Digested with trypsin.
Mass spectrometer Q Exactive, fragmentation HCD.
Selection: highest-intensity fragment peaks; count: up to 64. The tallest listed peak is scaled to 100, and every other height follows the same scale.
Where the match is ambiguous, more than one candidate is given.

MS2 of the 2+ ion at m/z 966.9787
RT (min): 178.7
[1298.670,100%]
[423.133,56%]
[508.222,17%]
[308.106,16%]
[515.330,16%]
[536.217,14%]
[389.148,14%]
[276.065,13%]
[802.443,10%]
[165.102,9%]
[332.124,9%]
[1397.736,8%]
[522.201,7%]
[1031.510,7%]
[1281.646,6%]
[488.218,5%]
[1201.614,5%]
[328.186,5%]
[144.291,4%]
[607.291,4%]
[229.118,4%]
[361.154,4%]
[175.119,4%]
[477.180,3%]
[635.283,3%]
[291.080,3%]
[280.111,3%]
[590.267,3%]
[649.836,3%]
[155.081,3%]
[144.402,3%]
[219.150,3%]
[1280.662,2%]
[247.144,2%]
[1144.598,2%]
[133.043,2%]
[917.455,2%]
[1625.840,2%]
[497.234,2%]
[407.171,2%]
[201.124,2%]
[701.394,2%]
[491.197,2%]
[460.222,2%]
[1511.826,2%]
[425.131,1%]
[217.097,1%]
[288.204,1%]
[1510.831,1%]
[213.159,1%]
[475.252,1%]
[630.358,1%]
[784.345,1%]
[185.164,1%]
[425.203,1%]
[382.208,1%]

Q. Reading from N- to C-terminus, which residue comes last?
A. That is arginine (R).

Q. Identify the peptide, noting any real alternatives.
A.
1) FC(cam)DIVPGLNDTADNLLR: firm

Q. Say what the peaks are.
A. 133.043 [Imm-C(cam)], 155.081 [internal PG], 175.119 [y1], 185.164 [internal IV-CO], 201.124 [internal DI-CO], 213.159 [internal IV], 229.118 [internal DI], 276.065 [internal C(cam)D], 280.111 [a2], 288.204 [y2], 308.106 [b2], 328.186 [internal DIV], 382.208 [internal PGLN], 389.148 [internal C(cam)DI], 423.133 [b3], 488.218 [internal C(cam)DIV], 497.234 [internal PGLND], 508.222 [a4], 515.330 [y4], 536.217 [b4], 607.291 [a5], 630.358 [y5], 635.283 [b5], 649.836 [y12++], 701.394 [y6], 802.443 [y7], 1031.510 [y9], 1144.598 [y10], 1201.614 [y11], 1280.662 [y12-H2O], 1281.646 [y12-NH3], 1298.670 [y12], 1397.736 [y13], 1510.831 [y14], 1511.826 [y14 isotope], 1625.840 [y15]